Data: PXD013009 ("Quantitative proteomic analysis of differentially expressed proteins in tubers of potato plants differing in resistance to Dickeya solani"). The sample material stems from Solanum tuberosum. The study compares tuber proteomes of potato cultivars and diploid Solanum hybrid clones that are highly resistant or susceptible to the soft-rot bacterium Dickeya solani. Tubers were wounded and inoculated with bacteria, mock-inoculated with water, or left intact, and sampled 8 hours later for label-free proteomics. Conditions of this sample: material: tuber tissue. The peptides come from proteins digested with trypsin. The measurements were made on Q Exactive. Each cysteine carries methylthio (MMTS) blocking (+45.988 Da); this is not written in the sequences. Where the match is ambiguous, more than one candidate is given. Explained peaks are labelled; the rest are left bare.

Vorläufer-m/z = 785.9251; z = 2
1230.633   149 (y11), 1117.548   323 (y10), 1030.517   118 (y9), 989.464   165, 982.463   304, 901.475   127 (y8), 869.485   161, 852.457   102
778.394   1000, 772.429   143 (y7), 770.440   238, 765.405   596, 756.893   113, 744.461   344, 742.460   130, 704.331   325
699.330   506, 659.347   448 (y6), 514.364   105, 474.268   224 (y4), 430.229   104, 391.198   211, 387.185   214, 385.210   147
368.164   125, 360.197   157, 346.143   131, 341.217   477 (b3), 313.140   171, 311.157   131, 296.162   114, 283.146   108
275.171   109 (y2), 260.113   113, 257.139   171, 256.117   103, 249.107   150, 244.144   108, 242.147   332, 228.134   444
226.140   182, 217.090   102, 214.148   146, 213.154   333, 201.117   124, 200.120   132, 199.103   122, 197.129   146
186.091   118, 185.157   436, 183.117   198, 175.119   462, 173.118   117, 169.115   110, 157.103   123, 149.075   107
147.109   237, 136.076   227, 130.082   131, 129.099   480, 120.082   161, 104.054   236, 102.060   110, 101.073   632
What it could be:
* VLQLSEEIGQAQQK [fairly high]
Mods: none
Molecular formula: C67H115N19O24
Calculated mass: 1569.8362 Da
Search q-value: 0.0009
Taxon: Solanum tuberosum
Precursor neutral mass: 1569.836 Da